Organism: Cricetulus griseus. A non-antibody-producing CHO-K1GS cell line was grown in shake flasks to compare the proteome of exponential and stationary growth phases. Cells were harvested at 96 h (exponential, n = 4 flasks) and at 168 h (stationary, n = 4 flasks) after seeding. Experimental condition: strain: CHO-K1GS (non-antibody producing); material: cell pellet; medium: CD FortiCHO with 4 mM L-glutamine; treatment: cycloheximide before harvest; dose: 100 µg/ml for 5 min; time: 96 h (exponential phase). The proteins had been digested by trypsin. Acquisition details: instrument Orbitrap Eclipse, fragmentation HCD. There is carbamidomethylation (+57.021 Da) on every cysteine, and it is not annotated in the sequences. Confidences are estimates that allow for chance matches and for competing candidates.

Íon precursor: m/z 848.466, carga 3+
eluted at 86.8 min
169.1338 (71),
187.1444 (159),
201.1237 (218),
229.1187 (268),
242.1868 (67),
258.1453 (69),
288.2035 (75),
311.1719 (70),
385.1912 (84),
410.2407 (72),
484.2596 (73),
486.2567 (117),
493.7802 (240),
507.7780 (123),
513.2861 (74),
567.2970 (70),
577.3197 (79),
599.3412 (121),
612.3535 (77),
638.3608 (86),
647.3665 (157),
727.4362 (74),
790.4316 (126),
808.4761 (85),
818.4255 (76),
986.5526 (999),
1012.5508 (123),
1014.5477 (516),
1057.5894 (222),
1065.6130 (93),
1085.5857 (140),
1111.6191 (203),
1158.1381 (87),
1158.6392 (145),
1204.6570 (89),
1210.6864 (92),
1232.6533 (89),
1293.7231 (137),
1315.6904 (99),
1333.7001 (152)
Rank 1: VETGVLKPGMVVT[Formyl]FAPVNVTTEVK
Chance of being right: 40%
Also possible: VETGVLKPGMVVTFAPVNVT[Formyl]TEVK, 5%; VETGVLKPGMVVTFAPVNVTT[Formyl]EVK, 5%
The doubt is over which residue is modified.
Measured neutral mass: 2542.376 Da
Fragment ions for the first candidate: y9 (986.5526); b2 (229.1187); y9^2 (493.7802); y10 (1057.5894); a2 (201.1237); b11 (1111.6191); y12 (1333.7001); y22^2 13C (1158.6392); y7 (790.4316); b10 (1012.5508); b6 (599.3412); b5 (486.2567); y12-H2O (1315.6904); b12 (1210.6864); y11 (1204.6570); y22^2 (1158.1381); internal-PGMV (385.1912); y5 (577.3197); b7 (727.4362); internal-PGMVV (484.2596); internal-PVNV (410.2407); internal-PVN (311.1719); internal-TGV (258.1453); internal-LK (242.1868)